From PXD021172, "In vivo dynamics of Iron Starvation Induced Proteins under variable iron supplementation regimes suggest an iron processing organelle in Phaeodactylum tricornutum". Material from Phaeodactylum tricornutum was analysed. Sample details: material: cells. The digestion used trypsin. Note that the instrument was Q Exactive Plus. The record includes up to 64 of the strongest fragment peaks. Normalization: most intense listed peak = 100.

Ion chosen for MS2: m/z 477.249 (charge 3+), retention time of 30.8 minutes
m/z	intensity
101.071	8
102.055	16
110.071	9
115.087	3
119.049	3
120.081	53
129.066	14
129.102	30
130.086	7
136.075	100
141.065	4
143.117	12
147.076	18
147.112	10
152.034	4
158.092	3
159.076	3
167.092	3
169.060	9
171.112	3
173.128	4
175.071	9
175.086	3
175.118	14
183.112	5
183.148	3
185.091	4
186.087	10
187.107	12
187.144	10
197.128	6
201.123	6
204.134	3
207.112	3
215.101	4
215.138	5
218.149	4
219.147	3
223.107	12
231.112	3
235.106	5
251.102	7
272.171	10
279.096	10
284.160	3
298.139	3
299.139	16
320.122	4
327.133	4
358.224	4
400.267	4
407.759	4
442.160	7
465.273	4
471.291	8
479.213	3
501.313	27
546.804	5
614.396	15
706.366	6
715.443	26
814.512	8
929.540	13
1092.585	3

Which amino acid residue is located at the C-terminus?
Arginine [R].

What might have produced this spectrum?
SSYYDVTITKPR [0.99]

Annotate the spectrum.
Imm-Y 136.075 | a2 147.076 | y1-NH3 158.092 | VT-CO internal 173.128 | b2 175.071 | y1 175.118 | VT-H2O internal 183.112 | DV-CO internal 187.107 | TI-CO internal 187.144 | TI-H2O internal 197.128 | VT internal 201.123 | DV internal 215.101 | TI internal 215.138 | SY-CO internal 223.107 | SY internal 251.102 | y2 272.171 | YD internal 279.096 | YY-CO internal 299.139 | b3-H2O 320.122 | YY internal 327.133 | y6++ 358.224 | y3 400.267 | y7++ 407.759 | YYD internal 442.160 | y8++ 465.273 | YDVT internal 479.213 | y4 501.313 | y9++ 546.804 | y5 614.396 | y6 715.443 | y7 814.512 | y8 929.540

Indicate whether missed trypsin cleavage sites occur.
Zero.

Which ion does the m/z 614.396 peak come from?
The signal at m/z 614.396 is annotated y5: the last 5 residues (ITKPR), charge 1+.

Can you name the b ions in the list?
b2.

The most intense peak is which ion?
It is Imm-Y at m/z 136.075: the immonium ion of tyrosine.